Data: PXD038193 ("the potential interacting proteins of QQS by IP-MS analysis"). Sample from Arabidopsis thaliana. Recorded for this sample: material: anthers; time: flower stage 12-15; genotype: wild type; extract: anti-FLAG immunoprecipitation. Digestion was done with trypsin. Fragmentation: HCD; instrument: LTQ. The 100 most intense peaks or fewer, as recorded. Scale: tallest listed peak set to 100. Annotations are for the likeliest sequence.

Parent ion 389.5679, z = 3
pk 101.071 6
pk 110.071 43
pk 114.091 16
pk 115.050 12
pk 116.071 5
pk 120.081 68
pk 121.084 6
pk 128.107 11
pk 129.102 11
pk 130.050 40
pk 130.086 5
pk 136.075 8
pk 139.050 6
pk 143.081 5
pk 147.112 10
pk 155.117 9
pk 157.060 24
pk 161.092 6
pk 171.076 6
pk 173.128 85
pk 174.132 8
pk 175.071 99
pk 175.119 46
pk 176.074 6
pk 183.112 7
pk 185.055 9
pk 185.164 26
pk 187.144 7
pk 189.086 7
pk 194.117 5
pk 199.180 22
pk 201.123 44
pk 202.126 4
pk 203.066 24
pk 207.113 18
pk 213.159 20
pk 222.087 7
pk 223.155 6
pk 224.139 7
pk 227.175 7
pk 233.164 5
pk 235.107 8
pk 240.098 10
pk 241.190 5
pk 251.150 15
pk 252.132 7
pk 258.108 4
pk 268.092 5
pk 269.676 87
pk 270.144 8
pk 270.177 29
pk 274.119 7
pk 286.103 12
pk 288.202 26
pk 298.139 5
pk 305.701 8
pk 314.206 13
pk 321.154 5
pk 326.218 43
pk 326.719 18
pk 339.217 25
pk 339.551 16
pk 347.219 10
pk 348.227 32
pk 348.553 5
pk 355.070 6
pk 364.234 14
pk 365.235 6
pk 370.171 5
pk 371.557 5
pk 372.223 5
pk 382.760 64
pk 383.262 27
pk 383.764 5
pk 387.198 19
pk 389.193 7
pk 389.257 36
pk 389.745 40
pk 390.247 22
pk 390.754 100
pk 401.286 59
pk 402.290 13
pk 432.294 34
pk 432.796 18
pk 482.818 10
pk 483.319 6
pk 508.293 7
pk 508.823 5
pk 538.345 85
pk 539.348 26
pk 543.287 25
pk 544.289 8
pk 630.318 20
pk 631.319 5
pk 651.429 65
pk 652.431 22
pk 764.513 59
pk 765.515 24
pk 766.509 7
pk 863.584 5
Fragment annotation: 110.071 = immonium H; 161.092 = internal ST-CO; 171.076 = internal ST-H2O; 173.128 = internal TV-CO; 174.132 = internal TV-CO 13C; 175.071 = a2; 175.119 = y1; 176.074 = a2 13C; 183.112 = internal TV-H2O; 185.055 = b2-H2O; 185.164 = internal VL-CO; 189.086 = internal ST; 199.180 = internal LL-CO; 201.123 = internal TV; 202.126 = internal TV 13C; 203.066 = b2; 213.159 = internal VL; 223.155 = internal LH-CO; 227.175 = internal LL; 251.150 = internal LH; 269.676 = y4++; 270.177 = y4++ 13C; 286.103 = b3-H2O; 288.202 = y2; 314.206 = internal TVL; 326.218 = y5++; 326.719 = y5++ 13C; 364.234 = internal LLH; 365.235 = internal LLH 13C; 382.760 = y6++; 383.262 = y6++ 13C; 383.764 = y6++ 13C2; 401.286 = y3; 402.290 = y3 13C; 432.294 = y7++; 432.796 = y7++ 13C; 482.818 = y8++; 483.319 = y8++ 13C; 538.345 = y4; 539.348 = y4 13C; 651.429 = y5; 652.431 = y5 13C; 764.513 = y6; 765.515 = y6 13C; 863.584 = y7
Leading candidate: DSTVLLHLLR
Confidence: secure, 99%
Could also be: -
Formula: C52H91N15O15
Mass error: -0.0 ppm
Share of listed intensity explained: 62%
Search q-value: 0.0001
Precursor neutral mass: 1165.682 Da
Order not shown by the fragments: D1-S2